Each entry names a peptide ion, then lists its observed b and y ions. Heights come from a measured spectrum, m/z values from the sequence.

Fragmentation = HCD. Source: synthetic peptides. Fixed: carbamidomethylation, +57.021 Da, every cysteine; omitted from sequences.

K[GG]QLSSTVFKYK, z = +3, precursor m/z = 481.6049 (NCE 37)
147.113 23 y(1)
293.173 15 y(4)++
310.176 83 y(2)
342.708 3 y(5)++
371.204 27 b(2)
393.231 3 y(6)++
438.271 32 y(3)
480.263 4 y(8)++
484.288 23 b(3)
571.320 10 b(4)
585.340 100 y(4)
658.352 5 b(5)
684.408 35 y(5)
759.400 9 b(6)
785.456 16 y(6)
872.488 15 y(7)
959.520 18 y(8)
1072.604 6 y(9)

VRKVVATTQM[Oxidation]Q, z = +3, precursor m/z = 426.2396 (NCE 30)
147.076 100 y(1)
242.174 14 b(4)++
256.177 8 b(2)
291.708 18 b(5)++
294.112 24 y(2)
327.227 8 b(6)++
377.750 10 b(7)++
384.272 19 b(3)
428.274 32 b(8)++
483.340 23 b(4)
492.303 54 b(9)++
565.821 8 b(10)++
582.409 16 b(5)
653.446 17 b(6)
754.493 10 b(7)
855.541 6 b(8)
983.600 7 b(9)

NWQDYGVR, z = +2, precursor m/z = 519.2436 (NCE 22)
175.119 5 y(1)
301.130 43 b(2)
331.209 13 y(3)
369.182 2 y(6)++
429.188 13 b(3)
462.222 26 y(7)++
494.272 15 y(4)
544.215 4 b(4)
609.299 44 y(5)
707.278 2 b(5)
737.358 100 y(6)
923.437 3 y(7)

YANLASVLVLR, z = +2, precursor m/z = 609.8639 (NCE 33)
175.119 10 y(1)
235.108 28 b(2)
288.203 5 y(2)
349.151 42 b(3)
387.271 7 y(3)
462.235 5 b(4)
500.355 16 y(4)
533.272 2 b(5)
599.424 12 y(5)
686.456 73 y(6)
757.493 100 y(7)
870.577 25 y(8)
984.620 36 y(9)
1055.657 10 y(10)

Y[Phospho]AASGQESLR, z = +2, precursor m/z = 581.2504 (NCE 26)
175.119 8 y(1)
288.203 5 y(2)
315.074 64 b(2)
375.235 15 y(3)
386.111 29 b(3)
388.698 3 y(7)++
424.217 14 y(8)++
459.736 6 y(9)++
473.143 13 b(4)
504.278 17 y(4)
530.165 2 b(5)
632.336 9 y(5)
658.223 3 b(6)
689.358 69 y(6)
776.390 100 y(7)
787.266 2 b(7)
847.427 53 y(8)
918.464 6 y(9)

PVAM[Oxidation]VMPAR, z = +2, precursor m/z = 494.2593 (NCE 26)
175.119 4 y(1)
197.128 48 b(2)
268.166 22 b(3)
343.209 12 y(3)
360.680 2 y(6)++
396.199 4 y(7)++
415.201 4 b(4)
445.733 3 y(8)++
474.249 9 y(4)
514.269 4 b(5)
573.318 9 y(5)
645.310 3 b(6)
720.353 23 y(6)
791.390 100 y(7)
890.459 18 y(8)